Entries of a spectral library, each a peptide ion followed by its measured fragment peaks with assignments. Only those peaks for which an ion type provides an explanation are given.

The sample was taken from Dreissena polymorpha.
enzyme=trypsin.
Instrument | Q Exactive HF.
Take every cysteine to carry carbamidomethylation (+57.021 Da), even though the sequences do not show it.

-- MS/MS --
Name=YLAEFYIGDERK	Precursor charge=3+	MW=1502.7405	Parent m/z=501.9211
Ion m/z               Relative intensity    ion
=================================================================
120.081               28                    imm F
129.102               9                     y(1)-H2O
136.076               100                   imm Y
173.092               23                    int(AE-CO)
185.129               5                     int(LA)
201.088               16                    int(AE)
245.076               9                     int(DE)
249.124               5                     int(EF-CO)
249.160               34                    a(2)
277.118               5                     int(EF)
277.155               7                     b(2)
348.154               10                    int(AEF)
432.258               22                    y(3)
604.305               27                    y(5)
717.389               20                    y(6)
880.454               13                    y(7)
1027.518              8                     y(8)
Posterior probability: 99%

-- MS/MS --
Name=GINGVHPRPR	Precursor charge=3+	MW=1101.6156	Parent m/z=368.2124
Ion m/z               Relative intensity    ion
=================================================================
86.097                45                    imm L/I
87.056                4                     imm N
110.072               59                    imm H
112.087               5                     imm R-NH3
143.118               100                   a(2)
157.108               4                     y(1)-H2O
171.113               8                     b(2)
172.072               14                    int(NG)
175.119               9                     y(1)
237.135               4                     int(VH)
254.161               6                     y(2)-H2O
255.145               2                     y(2)-NH3
263.166               9                     y(4)++
271.141               5                     int(NGV)
272.172               10                    y(2)
323.182               10                    y(5)-NH3++
331.696               16                    y(5)++
408.199               5                     int(NGVH)
409.742               12                    y(7)++
458.248               17                    y(8)-NH3++
466.763               26                    y(8)++
508.300               26                    y(4)-NH3
525.326               19                    y(4)
645.352               6                     y(5)-NH3
662.380               5                     y(5)
Posterior probability: 99%

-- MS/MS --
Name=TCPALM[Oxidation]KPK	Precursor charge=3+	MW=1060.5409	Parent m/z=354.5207
Ion m/z               Relative intensity    ion
=================================================================
74.061                53                    y(1)++
84.081                99                    imm K-NH3
86.097                38                    imm L/I
129.102               100                   y(1)-H2O
130.087               6                     y(1)-NH3
133.043               7                     imm C(cam)
147.113               23                    y(1)
226.154               18                    y(2)-H2O
234.092               8                     a(2)
244.166               34                    y(2)
262.084               10                    b(2)
368.741               11                    y(7)-CH4SO++
372.260               6                     y(3)
400.740               21                    y(7)++
632.385               19                    y(5)
639.419               17                    y(6)-CH4SO
703.410               8                     y(6)
Posterior probability: 99%

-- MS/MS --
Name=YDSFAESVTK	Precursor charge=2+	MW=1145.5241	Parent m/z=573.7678
Ion m/z               Relative intensity    ion
=================================================================
84.081                46                    imm K-NH3
88.040                15                    imm D
120.081               10                    imm F
129.102               63                    y(1)-H2O
130.086               11                    y(1)-NH3
136.076               100                   imm Y
147.112               21                    y(1)
248.161               11                    y(2)
251.103               24                    a(2)
279.098               19                    b(2)
434.257               12                    y(4)
634.341               17                    y(6)
868.437               21                    y(8)
983.467               11                    y(9)
Posterior probability: 99%